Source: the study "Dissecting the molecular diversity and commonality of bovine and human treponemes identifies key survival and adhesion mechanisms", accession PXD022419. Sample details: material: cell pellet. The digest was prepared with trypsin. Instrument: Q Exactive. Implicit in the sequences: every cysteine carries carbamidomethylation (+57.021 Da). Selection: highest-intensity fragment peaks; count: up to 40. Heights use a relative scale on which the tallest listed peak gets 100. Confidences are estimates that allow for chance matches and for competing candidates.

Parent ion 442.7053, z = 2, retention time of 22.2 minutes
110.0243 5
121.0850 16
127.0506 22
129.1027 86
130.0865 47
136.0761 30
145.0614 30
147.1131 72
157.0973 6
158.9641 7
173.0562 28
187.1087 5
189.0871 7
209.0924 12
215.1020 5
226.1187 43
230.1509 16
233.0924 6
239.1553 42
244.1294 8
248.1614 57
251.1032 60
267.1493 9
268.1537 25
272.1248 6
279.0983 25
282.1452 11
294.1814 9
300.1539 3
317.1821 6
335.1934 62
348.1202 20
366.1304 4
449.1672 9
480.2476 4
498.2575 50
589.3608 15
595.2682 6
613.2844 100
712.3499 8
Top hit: DGVDYSTK (99%)
Chemical formula: C37H57N9O16
Calculated mass: 883.3923 Da
Precursor mass error: +4.2 ppm
Share of listed intensity explained: 77%
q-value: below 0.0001
Order not fixed by the main ion series: D1-G2
Fragment matches:
613.2844,y(5)
129.1027,y(1)-H2O
147.1131,y(1)
335.1934,y(3)
251.1032,internal YS
248.1614,y(2)
498.2575,y(4)
130.0865,y(1)-NH3
136.0761,immonium Y
145.0614,a(2)
173.0562,b(2)
279.0983,internal DY
348.1202,internal DYS-H2O
230.1509,y(2)-H2O
244.1294,a(3)
712.3499,y(6)
189.0871,internal ST
595.2682,y(5)-H2O
157.0973,internal GV
272.1248,b(3)
233.0924,internal YS-H2O
317.1821,y(3)-H2O
215.1020,internal VD
187.1087,internal VD-CO
366.1304,internal DYS
480.2476,y(4)-H2O